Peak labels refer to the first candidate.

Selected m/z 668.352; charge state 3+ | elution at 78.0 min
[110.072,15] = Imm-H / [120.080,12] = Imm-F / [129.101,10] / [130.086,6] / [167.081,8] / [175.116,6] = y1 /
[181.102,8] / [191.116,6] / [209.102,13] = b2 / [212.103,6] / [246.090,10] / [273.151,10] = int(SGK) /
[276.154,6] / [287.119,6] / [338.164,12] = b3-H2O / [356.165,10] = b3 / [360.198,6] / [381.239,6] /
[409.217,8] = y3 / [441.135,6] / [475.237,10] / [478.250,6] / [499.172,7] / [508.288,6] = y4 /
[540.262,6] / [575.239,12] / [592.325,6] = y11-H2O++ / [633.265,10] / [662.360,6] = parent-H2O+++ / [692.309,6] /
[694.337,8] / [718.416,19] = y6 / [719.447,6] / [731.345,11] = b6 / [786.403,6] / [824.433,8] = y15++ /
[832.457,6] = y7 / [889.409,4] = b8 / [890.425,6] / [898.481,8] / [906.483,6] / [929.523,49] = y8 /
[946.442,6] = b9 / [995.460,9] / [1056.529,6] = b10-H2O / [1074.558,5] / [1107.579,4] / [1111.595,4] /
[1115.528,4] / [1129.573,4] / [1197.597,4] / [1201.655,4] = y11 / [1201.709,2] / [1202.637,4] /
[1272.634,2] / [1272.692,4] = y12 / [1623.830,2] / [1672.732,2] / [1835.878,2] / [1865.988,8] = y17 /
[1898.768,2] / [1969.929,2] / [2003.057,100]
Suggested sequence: HAFFDLASGKPNPLVAYR
Posterior probability: 0.99
Share of listed intensity explained: 41%; Cleavages seen: 13 of 17; Order not shown by the fragments: F4-L6, P13-L14, A16-Y17

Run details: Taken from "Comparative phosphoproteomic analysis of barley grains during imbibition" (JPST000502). Sample details: organism: Hordeum vulgare; strain: Golden Promise; material: embryo; extract: phosphopeptide enrichment (HAMMOC, titania). Digestion enzyme: trypsin. Which instrument? TripleTOF 5600.